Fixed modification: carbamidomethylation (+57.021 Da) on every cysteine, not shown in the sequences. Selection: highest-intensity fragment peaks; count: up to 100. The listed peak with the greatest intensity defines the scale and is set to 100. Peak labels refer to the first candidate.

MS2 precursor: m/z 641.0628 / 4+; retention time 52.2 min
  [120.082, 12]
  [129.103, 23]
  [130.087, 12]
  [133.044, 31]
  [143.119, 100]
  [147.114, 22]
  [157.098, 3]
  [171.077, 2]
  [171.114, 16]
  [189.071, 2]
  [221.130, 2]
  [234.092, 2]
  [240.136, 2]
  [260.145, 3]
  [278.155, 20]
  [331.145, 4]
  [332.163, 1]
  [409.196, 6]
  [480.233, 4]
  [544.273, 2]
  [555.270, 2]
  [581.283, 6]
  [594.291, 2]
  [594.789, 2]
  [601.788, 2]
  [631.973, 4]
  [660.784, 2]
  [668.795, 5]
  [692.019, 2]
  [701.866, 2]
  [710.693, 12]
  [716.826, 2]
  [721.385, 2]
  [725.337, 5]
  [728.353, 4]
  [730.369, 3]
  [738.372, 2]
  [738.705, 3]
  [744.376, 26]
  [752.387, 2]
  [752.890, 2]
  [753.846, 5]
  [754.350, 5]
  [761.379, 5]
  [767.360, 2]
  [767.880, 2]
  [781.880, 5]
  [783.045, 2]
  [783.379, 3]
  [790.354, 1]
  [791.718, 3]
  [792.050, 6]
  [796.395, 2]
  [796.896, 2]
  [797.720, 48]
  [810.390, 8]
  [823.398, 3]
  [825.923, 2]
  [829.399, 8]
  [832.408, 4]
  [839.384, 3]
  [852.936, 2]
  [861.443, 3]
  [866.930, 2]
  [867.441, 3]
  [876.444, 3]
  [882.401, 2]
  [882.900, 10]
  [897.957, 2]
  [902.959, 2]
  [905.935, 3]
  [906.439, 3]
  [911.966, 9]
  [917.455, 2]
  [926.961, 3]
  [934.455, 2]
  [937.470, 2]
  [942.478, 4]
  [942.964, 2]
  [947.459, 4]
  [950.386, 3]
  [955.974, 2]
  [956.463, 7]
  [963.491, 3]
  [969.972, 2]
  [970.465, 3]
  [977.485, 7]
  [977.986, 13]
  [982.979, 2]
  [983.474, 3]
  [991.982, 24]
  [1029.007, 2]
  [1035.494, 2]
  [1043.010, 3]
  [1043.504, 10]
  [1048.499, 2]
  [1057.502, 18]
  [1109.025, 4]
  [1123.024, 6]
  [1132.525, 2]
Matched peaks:
imm. F 120.08
y1-H2O+ 129.10
y1-NH3+ 130.09
imm. C(cam) 133.04
a2+ 143.12
y1+ 147.11
b2+ 171.11
y2-H2O+ 260.15
y2+ 278.16
b3+ 331.15
y3+ 409.20
y4+ 480.23
y5+ 581.28
y18+++ 710.69
y12++ 721.39
y6+ 728.35
y19+++ 744.38
b13++ 753.85
b13++ isotope 754.35
y20+++ 797.72
b14++ 810.39
y7+ 829.40
b15++ 866.93
b16++ 917.46
y8+ 942.48
Putative peptide: GLCTGCSRLDRTEIITFTAMMK [99%]
Mods: only the fixed ones | Error: -1.9 ppm | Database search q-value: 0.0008 | Precursor neutral mass: 2560.222 Da | Stretches of unproven order: G1-L2, G5-D10, R11-E13

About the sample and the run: The proteins had been digested by trypsin. Tandem mass spectra were obtained on Orbitrap Exploris 480 by means of HCD fragmentation.